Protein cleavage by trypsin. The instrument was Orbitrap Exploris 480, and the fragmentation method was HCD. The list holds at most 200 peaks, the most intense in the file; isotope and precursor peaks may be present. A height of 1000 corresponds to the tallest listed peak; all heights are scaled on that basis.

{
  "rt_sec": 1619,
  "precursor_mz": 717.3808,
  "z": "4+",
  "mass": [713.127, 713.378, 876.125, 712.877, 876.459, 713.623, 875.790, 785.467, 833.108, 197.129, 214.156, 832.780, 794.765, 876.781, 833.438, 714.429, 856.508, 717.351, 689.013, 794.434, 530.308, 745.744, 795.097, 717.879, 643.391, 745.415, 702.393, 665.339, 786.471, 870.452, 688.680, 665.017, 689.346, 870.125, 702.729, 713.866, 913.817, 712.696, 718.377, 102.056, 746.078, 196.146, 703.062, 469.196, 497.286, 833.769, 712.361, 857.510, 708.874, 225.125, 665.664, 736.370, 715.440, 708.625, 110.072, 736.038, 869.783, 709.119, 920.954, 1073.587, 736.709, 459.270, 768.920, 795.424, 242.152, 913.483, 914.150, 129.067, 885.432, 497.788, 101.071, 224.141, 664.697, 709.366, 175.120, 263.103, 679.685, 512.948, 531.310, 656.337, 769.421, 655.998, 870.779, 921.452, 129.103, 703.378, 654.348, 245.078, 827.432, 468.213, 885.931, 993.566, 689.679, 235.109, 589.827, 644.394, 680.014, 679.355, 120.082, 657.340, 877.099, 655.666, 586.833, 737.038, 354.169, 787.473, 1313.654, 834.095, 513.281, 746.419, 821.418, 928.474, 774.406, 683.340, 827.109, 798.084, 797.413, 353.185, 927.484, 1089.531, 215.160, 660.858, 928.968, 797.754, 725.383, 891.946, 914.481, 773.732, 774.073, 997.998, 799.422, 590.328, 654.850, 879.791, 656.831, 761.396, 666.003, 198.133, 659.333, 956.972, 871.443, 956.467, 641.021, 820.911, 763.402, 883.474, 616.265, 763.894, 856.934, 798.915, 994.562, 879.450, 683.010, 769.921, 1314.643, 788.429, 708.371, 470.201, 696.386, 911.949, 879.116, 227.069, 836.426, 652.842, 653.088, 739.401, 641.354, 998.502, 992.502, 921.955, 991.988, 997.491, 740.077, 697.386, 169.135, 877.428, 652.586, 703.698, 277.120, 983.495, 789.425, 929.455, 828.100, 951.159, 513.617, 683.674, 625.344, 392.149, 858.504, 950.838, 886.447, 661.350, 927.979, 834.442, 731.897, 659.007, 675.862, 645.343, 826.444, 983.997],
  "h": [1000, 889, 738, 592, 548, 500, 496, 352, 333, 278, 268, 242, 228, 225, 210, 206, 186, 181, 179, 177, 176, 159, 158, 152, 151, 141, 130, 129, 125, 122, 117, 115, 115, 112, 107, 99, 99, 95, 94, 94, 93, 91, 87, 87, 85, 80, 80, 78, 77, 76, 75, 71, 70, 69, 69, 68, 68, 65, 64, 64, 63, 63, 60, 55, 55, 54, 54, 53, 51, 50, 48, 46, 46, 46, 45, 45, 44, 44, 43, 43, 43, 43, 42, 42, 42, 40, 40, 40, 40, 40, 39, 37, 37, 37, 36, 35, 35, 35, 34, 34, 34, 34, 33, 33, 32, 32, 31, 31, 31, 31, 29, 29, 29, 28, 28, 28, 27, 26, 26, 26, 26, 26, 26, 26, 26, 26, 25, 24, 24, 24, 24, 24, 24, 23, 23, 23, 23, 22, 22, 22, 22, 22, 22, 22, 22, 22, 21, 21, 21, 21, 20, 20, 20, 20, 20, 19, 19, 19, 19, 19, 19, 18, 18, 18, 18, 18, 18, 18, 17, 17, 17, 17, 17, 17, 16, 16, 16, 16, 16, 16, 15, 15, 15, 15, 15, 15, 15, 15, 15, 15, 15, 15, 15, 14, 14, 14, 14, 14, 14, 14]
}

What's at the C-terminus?
That is arginine (R).

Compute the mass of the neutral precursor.
Neutral mass = 4 × (m/z − 1.00728) = 2865.494 Da.

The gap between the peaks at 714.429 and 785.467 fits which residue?
The gap equals 71.038 and corresponds to alanine (A), which has a residue mass of 71.037.

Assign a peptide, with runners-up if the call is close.
- QIEDFELARLDTKEGQHAAAIAANVR: confident

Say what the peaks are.
175.120: y1, 459.270: y4, 530.308: y5, 643.391: y6, 714.429: y7, 785.467: y8, 856.508: y9, 993.566: y10, 497.286: y10++, 589.827: y12++, 654.348: y13++, 768.920: y15++, 512.948: y15+++, 641.021: y18+++, 664.697: y19+++, 702.393: y20+++, 745.415: y21+++, 794.434: y22+++, 832.780: y23+++, 875.790: y24+++, 913.483: y25+++, 242.152: b2, 645.343: y13-H2O++, 224.141: b2-H2O, 225.125: b2-NH3, 353.185: b3-H2O, 354.169: b3-NH3, 468.213: b4-H2O, 469.196: b4-NH3, 616.265: b5-NH3, 1313.654: b11-NH3, 836.426: b14-NH3++, 928.474: b16-H2O++, 997.491: b17-NH3++, 101.071: a1, 214.156: a2, 712.877: prec-H2O++++, 713.127: prec-NH3++++, 227.069: internal ED-H2O, 235.109: internal DF-CO, 245.078: internal ED, 263.103: internal DF, 277.120: internal FE, 392.149: internal EDF, 102.056: imm. E, 110.072: imm. H, 120.082: imm. F, 215.160: a2 13C, 470.201: b4-NH3 13C, 497.788: y10++ 13C, 513.281: y15+++ 13C, 513.617: y15+++ 13C2, 531.310: y5 13C, 590.328: y12++ 13C, 641.354: y18+++ 13C, 644.394: y6 13C, 654.850: y13++ 13C, 702.729: y20+++ 13C, 703.062: y20+++ 13C2, 713.378: prec-NH3++++ 13C, 713.623: prec-NH3++++ 13C2, 745.744: y21+++ 13C, 746.078: y21+++ 13C2, 746.419: y21+++ 13C3, 769.421: y15++ 13C, 769.921: y15++ 13C2, 786.471: y8 13C, 787.473: y8 13C2, 794.765: y22+++ 13C, 795.097: y22+++ 13C2, 795.424: y22+++ 13C3, 833.108: y23+++ 13C, 833.438: y23+++ 13C2, 833.769: y23+++ 13C3, 857.510: y9 13C, 876.125: y24+++ 13C, 876.459: y24+++ 13C2, 913.817: y25+++ 13C, 914.150: y25+++ 13C2, 914.481: y25+++ 13C3, 994.562: y10 13C, 997.998: b17-NH3++ 13C, 998.502: b17-NH3++ 13C2

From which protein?
DNA-directed RNA polymerase subunit beta (rpoB, A0A4P6HLU9, Solidesulfovibrio carbinolicus), residues 947 to 972.

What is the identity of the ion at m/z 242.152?
Peak m/z 242.152 -> b2: the first 2 residues (QI), charge 1+.